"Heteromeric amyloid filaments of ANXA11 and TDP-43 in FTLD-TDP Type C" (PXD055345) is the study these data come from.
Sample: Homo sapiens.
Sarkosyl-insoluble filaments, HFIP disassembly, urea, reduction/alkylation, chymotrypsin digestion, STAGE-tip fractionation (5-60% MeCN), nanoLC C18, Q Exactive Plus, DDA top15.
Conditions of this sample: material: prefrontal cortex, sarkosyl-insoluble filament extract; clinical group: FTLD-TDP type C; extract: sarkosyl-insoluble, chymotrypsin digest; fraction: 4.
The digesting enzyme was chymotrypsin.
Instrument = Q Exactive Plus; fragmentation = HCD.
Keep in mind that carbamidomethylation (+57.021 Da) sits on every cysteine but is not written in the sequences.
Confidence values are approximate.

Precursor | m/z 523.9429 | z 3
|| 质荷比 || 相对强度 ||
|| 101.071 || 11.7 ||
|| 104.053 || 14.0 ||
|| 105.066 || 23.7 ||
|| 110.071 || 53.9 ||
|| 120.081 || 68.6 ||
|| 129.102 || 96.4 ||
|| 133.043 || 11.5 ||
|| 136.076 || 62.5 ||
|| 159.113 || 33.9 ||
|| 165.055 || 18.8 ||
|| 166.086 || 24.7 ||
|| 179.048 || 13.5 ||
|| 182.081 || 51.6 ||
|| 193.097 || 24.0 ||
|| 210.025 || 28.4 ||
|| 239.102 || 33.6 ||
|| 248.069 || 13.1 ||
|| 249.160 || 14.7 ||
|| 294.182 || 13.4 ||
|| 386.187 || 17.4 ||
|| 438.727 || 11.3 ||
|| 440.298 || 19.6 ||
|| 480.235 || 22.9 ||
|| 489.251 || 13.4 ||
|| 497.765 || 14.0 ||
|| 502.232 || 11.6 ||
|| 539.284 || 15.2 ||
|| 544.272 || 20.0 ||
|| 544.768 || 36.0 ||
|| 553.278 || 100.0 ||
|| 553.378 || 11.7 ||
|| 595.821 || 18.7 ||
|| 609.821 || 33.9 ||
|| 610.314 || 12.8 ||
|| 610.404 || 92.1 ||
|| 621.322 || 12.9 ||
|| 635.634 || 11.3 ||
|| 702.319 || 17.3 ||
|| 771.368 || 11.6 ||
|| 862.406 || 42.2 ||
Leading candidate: QAQRHPTTGQILGY (probable)
Modifications: none; Elemental formula: C68H108N22O21; Theoretical neutral mass: 1568.8059 Da; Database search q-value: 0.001; Stretches of unproven order: Q1-H5, P6-G9
Ion assignments: a1 (101.071) | H immonium (110.071) | Y immonium (136.076) | y1 (182.081) | y2 (239.102) | b9++ (489.251) | b10-H2O++ (544.272) | b10-NH3++ (544.768) | b10++ (553.278) | b11++ (609.821) | b5 (621.322)